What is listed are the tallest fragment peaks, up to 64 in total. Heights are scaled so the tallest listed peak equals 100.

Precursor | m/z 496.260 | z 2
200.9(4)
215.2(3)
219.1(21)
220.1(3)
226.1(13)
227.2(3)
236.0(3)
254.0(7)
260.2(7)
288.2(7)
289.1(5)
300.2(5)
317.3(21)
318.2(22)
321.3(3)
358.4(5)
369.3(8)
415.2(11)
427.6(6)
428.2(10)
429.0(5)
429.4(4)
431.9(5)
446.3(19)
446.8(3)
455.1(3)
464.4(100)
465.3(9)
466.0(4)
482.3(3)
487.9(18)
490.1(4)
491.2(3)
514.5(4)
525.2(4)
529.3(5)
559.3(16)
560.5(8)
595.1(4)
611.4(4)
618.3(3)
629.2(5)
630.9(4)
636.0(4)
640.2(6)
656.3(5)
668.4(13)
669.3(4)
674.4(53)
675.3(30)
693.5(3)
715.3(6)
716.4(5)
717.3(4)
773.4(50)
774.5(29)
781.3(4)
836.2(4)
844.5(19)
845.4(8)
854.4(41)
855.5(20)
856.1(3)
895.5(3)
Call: M(ox)AVDIEGLK 99%
PTMs: oxidation on M1
Calculated monoisotopic mass: 990.5056 Da
Backbone bonds with an ion: 8 of 8
Residues whose order the peaks leave open: none
Annotation: 674.4 y6, 773.4 y7, 675.3 b6, 774.5 y7 iso1, 318.2 b3, 219.1 b2, 317.3 y3, 844.5 y8, 446.3 y4, 559.3 y5, 415.2 b4-H2O, 428.2 y4-H2O, 845.4 b8, 560.5 y5 iso1, 260.2 y2, 656.3 y6-H2O

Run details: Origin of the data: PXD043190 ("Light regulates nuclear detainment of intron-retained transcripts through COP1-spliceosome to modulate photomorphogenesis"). The sample was prepared from Arabidopsis thaliana. Recorded for this sample: genotype: DCS6 overexpression (YFP tag); treatment: immunoprecipitation bait DCS6 (YFP tag). Enzyme: trypsin. The measurements used Orbitrap Fusion as the mass spectrometer and HCD for fragmentation. MS2 resolution: low (0.5 m/z tolerance).